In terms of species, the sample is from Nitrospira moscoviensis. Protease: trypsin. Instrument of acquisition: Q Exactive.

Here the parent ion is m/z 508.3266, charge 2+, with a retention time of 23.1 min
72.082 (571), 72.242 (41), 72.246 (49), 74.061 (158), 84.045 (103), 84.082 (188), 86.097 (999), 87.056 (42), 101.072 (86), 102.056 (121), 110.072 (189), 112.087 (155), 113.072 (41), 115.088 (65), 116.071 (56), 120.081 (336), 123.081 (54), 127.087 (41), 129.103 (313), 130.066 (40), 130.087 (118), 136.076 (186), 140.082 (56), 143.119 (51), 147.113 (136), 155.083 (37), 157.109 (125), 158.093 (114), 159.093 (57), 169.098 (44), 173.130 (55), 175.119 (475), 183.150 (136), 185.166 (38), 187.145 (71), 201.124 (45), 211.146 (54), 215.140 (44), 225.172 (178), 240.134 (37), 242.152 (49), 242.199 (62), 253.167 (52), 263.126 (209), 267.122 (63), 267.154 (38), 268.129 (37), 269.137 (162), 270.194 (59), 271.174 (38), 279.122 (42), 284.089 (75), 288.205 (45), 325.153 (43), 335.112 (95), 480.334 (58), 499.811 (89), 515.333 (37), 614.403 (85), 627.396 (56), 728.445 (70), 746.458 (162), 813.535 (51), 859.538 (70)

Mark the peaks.
m/z 175.119: y1 +R
m/z 288.205: y2 +L
m/z 746.458: y6
m/z 859.538: y7 +L
m/z 270.194: b2 +RL
m/z 480.334: b4 +PL
m/z 627.396: b5 +F
m/z 728.445: b6 +T
m/z 157.109: y1-H2O
m/z 158.093: y1-NH3
m/z 271.174: y2-NH3
m/z 253.167: b2-NH3
m/z 242.199: a2
m/z 499.811: precursor-NH3^2
m/z 74.061: Imm-T
m/z 86.097: Imm-L/I
m/z 112.087: Imm-R-NH3
m/z 120.081: Imm-F

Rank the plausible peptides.
#1 RLPLFTLR: confident, 99%

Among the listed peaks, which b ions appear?
b2, b4, b5 and b6.

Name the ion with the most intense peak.
mz=86.097; ion=Imm-L/I; description=the immonium ion of leucine or isoleucine

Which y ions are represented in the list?
y1, y2, y6 and y7.

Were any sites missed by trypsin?
Missed cleavage count: 1; located after R1.